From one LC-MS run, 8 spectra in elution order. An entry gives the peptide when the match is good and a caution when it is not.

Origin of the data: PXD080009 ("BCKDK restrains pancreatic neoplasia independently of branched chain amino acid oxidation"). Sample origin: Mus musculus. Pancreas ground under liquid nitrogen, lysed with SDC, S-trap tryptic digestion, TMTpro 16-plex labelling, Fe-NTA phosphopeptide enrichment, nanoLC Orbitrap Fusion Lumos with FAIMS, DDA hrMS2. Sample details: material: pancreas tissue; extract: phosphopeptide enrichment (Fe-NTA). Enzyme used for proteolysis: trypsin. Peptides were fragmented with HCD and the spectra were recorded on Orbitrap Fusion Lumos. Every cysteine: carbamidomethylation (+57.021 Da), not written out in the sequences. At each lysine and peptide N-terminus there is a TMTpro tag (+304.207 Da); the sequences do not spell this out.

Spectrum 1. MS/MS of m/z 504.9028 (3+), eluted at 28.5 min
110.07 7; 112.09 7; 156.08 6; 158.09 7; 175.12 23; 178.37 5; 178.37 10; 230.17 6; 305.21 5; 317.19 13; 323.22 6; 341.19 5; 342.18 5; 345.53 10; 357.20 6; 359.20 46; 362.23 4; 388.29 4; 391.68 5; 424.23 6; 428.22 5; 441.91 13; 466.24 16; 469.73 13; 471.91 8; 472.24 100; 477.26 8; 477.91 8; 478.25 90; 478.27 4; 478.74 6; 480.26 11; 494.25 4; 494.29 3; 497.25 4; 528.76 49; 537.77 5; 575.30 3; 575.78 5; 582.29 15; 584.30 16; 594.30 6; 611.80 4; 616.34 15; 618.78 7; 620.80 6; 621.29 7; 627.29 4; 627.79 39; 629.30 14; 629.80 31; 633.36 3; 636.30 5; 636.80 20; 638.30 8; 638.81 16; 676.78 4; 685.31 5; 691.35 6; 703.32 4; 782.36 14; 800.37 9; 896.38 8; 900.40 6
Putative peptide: GDRPPCS(+79.97)PSR
Confidence in the match: 0.99
Other candidates: none close
Fragment matches: y1 at 175.12, y3 at 359.20, b1 at 362.23, b2 at 477.26, b3 at 633.36, b3++ at 317.19, b6++ at 494.25, y1-NH3 at 158.09, y3-H2O at 341.19, y3-NH3 at 342.18, y4-H3PO4 at 428.22, y6-H3PO4 at 685.31, y7-H3PO4 at 782.36, y7-H3PO4++ at 391.68, y8-H3PO4++ at 469.73, b3-NH3 at 616.34, b4-NH3++ at 357.20, b7-H3PO4++ at 528.76, precursor-H3PO4+++ at 472.24, int DRPP at 466.24, imm R-NH3 at 112.09, cleaved tag at 305.21

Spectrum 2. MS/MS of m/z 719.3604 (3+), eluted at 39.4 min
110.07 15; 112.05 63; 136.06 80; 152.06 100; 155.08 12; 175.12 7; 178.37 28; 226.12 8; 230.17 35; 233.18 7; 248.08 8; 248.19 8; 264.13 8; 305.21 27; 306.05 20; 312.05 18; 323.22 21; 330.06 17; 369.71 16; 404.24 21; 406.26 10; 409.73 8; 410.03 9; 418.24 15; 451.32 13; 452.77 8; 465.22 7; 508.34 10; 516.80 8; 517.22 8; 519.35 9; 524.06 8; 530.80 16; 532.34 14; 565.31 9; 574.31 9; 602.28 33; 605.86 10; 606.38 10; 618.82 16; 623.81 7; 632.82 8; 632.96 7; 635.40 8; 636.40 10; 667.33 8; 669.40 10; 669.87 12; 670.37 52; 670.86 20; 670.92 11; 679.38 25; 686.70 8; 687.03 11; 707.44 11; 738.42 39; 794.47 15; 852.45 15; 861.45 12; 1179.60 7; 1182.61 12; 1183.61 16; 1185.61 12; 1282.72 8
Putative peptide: TISHES(+79.97)GEHSAQGK
Confidence in the match: 0.70
Other candidates: TIS(+79.97)HESGEHSAQGK - 0.20
The site of the modification is ambiguous.
Fragment matches (top candidate): y1 at 451.32, y2 at 508.34, y3 at 636.40, y4 at 707.44, y5 at 794.47, b1 at 406.26, b2 at 519.35, b3 at 606.38, b9-H3PO4++ at 632.82, precursor-H3PO4+++ at 686.70, imm H at 110.07, cleaved tag at 305.21, precursor-H3PO4+++ 13C at 687.03

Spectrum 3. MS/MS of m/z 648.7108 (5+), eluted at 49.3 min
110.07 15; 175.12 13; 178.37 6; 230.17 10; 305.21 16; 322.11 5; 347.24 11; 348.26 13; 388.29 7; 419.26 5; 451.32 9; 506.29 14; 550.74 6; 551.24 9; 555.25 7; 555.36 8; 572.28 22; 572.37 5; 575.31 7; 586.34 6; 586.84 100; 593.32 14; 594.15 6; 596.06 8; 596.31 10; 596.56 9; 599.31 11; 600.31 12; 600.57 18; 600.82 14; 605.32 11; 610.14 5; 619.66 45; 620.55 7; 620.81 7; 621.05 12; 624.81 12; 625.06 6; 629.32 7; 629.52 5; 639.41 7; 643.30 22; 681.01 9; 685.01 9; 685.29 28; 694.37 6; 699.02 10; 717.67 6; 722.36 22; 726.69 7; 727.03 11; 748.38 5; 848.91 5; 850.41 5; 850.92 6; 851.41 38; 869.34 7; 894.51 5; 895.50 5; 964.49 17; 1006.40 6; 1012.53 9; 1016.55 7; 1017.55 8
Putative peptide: GGSSEELHDS(+79.97)PRDNSDPAKPGNER
Confidence in the match: 0.85
Other candidates: none close
Fragment matches: y1 at 175.12, y5 at 572.28, y8++ at 586.84, y14+++ at 619.66, b2 at 419.26, b3 at 506.29, b4 at 593.32, b5 at 722.36, b6 at 851.41, b7 at 964.49, y5-NH3 at 555.25, b4-H2O at 575.31, b10-H3PO4++ at 643.30, a5 at 694.37, int PRDNSD at 685.29, imm H at 110.07, cleaved tag at 305.21

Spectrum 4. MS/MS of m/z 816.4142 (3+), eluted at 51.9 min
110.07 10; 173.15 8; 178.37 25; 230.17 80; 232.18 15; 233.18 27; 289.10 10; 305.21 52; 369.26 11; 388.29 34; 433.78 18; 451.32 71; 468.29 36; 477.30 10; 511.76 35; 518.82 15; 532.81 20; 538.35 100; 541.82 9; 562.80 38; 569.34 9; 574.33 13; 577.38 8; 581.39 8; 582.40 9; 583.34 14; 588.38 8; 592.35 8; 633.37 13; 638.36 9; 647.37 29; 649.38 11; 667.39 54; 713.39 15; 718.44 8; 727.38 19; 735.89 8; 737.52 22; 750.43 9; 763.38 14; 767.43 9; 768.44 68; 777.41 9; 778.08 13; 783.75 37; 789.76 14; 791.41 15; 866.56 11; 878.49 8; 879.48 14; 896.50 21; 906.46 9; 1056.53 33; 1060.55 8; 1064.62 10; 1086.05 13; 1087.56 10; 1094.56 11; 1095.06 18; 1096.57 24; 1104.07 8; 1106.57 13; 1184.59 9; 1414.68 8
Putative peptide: KES(+79.97)ETQCQTESK
Confidence in the match: 0.90
Other candidates: KESET(+79.97)QCQTESK - 0.10
The site of the modification is ambiguous.
Fragment matches (top candidate): y1 at 451.32, y2 at 538.35, y3 at 667.39, y4 at 768.44, y5 at 896.50, y6 at 1056.53, y7 at 1184.59, y9 at 1414.68, b1 at 737.52, b1++ at 369.26, b2 at 866.56, b2++ at 433.78, y3-H2O at 649.38, y4-H2O at 750.43, y5-H2O at 878.49, y5-NH3 at 879.48, b3-H3PO4++ at 468.29, b4-H3PO4 at 1064.62, b4-H3PO4++ at 532.81, b5-H3PO4++ at 583.34, b6-H3PO4++ at 647.37, b7-H3PO4++ at 727.38, b8-H3PO4++ at 791.41, b10-H3PO4++ at 906.46, precursor-H3PO4+++ at 783.75, int QC at 289.10, cleaved tag at 305.21

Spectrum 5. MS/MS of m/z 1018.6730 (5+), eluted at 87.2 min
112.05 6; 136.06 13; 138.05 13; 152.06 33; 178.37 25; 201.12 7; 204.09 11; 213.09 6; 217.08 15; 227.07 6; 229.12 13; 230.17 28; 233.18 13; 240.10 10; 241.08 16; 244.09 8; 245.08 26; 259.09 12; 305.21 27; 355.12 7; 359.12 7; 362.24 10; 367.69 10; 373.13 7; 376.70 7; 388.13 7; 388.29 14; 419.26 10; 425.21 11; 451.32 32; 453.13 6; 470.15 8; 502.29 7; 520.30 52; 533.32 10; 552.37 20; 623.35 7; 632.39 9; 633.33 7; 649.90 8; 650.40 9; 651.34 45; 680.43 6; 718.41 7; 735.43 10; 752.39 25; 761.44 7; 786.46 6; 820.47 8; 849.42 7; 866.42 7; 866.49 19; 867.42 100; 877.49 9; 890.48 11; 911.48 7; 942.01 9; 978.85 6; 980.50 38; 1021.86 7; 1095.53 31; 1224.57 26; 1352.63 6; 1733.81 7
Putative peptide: GGTMTDLDEQDDESMETTGKDEDENS(+79.97)TGNKGEQTK
Confidence in the match: 0.60
Other candidates: GGTMTDLDEQDDESMETTGKDEDENST(+79.97)GNKGEQTK - 0.35
The site of the modification is ambiguous.
Fragment matches (top candidate): y1 at 451.32, y2 at 552.37, y3 at 680.43, y5 at 866.49, y6++ at 649.90, y8++ at 735.43, b1 at 362.24, b2 at 419.26, b3 at 520.30, b4 at 651.34, b5 at 752.39, b6 at 867.42, b7 at 980.50, b8 at 1095.53, b9 at 1224.57, b10 at 1352.63, y10-H3PO4++ at 820.47, y11-H3PO4++ at 877.49, y12-H3PO4++ at 942.01, b3-H2O at 502.29, b4-H2O at 633.33, b6-H2O at 849.42, a4 at 623.35, int DL-CO at 201.12, int TD at 217.08, int DE-H2O at 227.07, int DL at 229.12, int QD at 244.09, int DE at 245.08, int DEQ-H2O at 355.12, int QDD at 359.12, int DEQ at 373.13, cleaved tag at 305.21, y6++ 13C at 650.40

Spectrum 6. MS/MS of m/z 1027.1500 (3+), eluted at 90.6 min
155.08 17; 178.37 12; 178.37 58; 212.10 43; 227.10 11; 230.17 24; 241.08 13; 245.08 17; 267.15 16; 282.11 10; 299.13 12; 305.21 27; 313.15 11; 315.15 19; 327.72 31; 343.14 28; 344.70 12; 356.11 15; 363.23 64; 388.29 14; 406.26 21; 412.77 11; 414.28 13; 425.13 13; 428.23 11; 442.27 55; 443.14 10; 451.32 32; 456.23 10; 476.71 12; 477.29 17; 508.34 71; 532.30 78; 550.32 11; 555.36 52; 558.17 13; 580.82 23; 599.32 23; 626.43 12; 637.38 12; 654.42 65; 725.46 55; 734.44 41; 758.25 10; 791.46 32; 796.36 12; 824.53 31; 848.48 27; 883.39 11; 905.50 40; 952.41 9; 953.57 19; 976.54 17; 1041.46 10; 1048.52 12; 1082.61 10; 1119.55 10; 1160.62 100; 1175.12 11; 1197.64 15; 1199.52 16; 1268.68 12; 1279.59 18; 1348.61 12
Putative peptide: TGS(+79.97)PSSSASACSPGGMLPSAGGGPEGK
Confidence in the match: 0.75
Other candidates: TGSPS(+79.97)SSASACSPGGMLPSAGGGPEGK - 0.15; TGSPSS(+79.97)SASACSPGGMLPSAGGGPEGK - 0.05
The site of the modification is ambiguous.
Fragment matches (top candidate): y1 at 451.32, y2 at 508.34, y3 at 637.38, y4 at 734.44, y5 at 791.46, y6 at 848.48, y7 at 905.50, y8 at 976.54, y10 at 1160.62, y10++ at 580.82, b1 at 406.26, b3-H3PO4 at 532.30, b5-H2O at 796.36, b6-H2O at 883.39, b8-H2O at 1041.46, b9-H3PO4 at 1048.52, b10-H3PO4 at 1119.55, b10-H2O at 1199.52, b11-H3PO4 at 1279.59, int PGG at 212.10, int SPGG at 299.13, int PSAG at 313.15, int PGGM at 343.14, int PGGML at 456.23, cleaved tag at 305.21

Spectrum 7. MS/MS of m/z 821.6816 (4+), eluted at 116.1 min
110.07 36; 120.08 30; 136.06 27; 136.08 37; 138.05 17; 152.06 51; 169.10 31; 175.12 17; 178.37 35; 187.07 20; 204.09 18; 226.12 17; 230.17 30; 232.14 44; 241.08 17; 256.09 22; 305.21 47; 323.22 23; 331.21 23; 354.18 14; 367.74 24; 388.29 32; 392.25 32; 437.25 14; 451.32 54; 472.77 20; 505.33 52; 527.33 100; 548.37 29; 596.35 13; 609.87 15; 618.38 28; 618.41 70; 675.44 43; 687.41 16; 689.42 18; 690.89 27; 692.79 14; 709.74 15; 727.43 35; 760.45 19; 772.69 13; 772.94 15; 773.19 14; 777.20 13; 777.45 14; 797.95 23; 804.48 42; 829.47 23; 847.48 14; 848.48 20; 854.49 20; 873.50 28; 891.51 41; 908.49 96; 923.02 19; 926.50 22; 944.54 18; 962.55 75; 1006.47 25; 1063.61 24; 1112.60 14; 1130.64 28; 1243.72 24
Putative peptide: SLLGESAPALHLNKGT(+79.97)PSQS(+79.97)PVVGR
Confidence in the match: 0.98
Other candidates: none close
Fragment matches: y1 at 175.12, y2 at 232.14, y3 at 331.21, y5 at 527.33, y9 at 1006.47, b1 at 392.25, b2 at 505.33, b3 at 618.41, b4 at 675.44, b5 at 804.48, b6 at 891.51, b7 at 962.55, b9 at 1130.64, b10 at 1243.72, b11++ at 690.89, y6-H3PO4 at 596.35, y9-H3PO4 at 908.49, y18-H3PO4++ at 1112.60, b6-H2O at 873.50, b7-H2O at 944.54, int AP at 169.10, int GE at 187.07, imm H at 110.07, cleaved tag at 305.21

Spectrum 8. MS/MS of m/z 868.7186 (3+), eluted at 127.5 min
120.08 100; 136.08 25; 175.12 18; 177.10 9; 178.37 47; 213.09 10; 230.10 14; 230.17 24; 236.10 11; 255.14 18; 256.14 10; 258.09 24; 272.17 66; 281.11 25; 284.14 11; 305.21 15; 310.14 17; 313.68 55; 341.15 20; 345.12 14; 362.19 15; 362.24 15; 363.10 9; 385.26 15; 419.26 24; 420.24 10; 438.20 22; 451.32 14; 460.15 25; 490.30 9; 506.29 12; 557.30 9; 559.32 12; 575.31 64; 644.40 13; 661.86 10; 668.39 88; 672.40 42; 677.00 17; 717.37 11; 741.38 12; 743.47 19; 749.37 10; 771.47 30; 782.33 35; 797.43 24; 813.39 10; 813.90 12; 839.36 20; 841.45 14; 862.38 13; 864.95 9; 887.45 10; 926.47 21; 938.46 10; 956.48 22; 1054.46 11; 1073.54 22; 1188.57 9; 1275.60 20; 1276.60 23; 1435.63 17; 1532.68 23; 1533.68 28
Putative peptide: GGSS(+79.97)PSQSPCSDFEEPWLPR
Confidence in the match: 0.98
Other candidates: none close
Fragment matches: y1 at 175.12, y2 at 272.17, y3 at 385.26, y5 at 668.39, y6 at 797.43, y7 at 926.47, y8 at 1073.54, y9 at 1188.57, y10 at 1275.60, y11 at 1435.63, y12 at 1532.68, b1 at 362.24, b2 at 419.26, b3 at 506.29, y2-NH3 at 255.14, b4-H3PO4 at 575.31, b6-H2O at 839.36, b7-H3PO4 at 887.45, b8-H2O at 1054.46, int PC-CO at 230.10, int PW-CO at 256.14, int PC at 258.09, int PW at 284.14, int SPC at 345.12, int CSD at 363.10, int PCSD at 460.15, imm F at 120.08, cleaved tag at 305.21, y10 13C at 1276.60, y12 13C at 1533.68